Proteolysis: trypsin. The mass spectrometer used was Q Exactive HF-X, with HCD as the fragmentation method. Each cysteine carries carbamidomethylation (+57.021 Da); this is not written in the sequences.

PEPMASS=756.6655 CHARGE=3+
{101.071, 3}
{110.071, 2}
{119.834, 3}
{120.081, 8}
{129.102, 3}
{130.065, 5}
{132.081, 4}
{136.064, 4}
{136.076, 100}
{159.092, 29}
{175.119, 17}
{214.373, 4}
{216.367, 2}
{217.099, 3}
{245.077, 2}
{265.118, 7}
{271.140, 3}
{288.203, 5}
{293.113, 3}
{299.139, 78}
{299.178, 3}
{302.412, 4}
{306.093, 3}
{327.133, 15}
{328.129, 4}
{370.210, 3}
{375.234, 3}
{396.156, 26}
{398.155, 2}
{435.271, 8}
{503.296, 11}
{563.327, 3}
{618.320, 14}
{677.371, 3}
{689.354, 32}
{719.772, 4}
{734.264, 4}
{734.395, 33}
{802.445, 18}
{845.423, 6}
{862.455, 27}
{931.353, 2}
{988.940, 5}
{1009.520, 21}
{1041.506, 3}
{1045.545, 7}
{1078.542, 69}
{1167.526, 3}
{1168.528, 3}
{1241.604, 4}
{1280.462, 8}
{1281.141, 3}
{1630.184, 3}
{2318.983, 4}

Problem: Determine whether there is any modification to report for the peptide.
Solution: Modifications to report: none.

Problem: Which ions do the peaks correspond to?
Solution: y1 +R at 175.12, y3 +TV at 375.23, y4 +Q at 503.30, y5 +D at 618.32, y6 +A at 689.35, y7 +L at 802.45, y9 +GW at 1045.55, b2 +YE at 293.11, b11 at 1280.46, a2 at 265.12, ED internal at 245.08, imm Q at 101.07, imm H at 110.07, imm F at 120.08, imm Y at 136.08, imm W at 159.09

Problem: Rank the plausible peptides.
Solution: {"YEDGFHQCDAGWLADQTVR": "firm, 99%"}

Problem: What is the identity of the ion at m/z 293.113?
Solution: m/z 293.113: b2, the first 2 residues (YE), charge 1+.